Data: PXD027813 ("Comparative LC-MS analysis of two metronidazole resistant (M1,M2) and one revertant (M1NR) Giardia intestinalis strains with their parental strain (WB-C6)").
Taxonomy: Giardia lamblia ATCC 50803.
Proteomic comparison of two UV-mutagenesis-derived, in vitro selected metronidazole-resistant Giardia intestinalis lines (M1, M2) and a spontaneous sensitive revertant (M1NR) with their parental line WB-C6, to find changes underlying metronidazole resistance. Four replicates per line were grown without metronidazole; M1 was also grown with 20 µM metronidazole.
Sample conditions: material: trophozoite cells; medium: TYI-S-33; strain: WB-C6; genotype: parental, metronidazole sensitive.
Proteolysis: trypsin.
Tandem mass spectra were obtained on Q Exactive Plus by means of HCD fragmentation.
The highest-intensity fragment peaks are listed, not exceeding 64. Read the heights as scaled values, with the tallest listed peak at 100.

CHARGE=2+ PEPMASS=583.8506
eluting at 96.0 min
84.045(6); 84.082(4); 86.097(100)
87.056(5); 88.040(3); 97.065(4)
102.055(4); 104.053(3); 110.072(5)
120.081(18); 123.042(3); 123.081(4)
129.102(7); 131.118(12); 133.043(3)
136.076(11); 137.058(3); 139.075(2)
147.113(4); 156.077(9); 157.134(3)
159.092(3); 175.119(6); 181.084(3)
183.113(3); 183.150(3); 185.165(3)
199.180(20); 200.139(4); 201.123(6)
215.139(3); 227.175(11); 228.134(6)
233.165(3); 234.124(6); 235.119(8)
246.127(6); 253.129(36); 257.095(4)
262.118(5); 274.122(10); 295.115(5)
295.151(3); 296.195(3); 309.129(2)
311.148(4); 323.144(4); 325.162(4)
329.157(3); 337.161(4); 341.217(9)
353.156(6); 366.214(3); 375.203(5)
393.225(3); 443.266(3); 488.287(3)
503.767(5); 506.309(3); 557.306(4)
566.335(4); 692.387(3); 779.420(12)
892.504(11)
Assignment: ILNFITVIPH [99%]
Formula: C57H91N13O13 | Monoisotopic mass: 1165.6859 Da | Error: +0.6 ppm | Matched intensity: 57% | Bonds covered: 7 of 9 | From protein: Aminoacyl-histidine dipeptidase (GL50803_008407, A8BS90) | Residues: 336-345 | Observed mass: 1165.687 Da
Assigned peaks: 86.097 (L/I immonium); 87.056 (N immonium); 110.072 (H immonium); 120.081 (F immonium); 156.077 (y1); 183.113 (int(TV-H2O)); 199.180 (a2); 200.139 (int(LN-CO)); 201.123 (int(TV)); 215.139 (int(IT)); 227.175 (b2); 228.134 (int(LN)); 234.124 (int(NF-CO)); 235.119 (y2-H2O); 253.129 (y2); 262.118 (int(NF)); 341.217 (b3); 366.214 (y3); 375.203 (int(LNF)); 488.287 (b4); 566.335 (y5)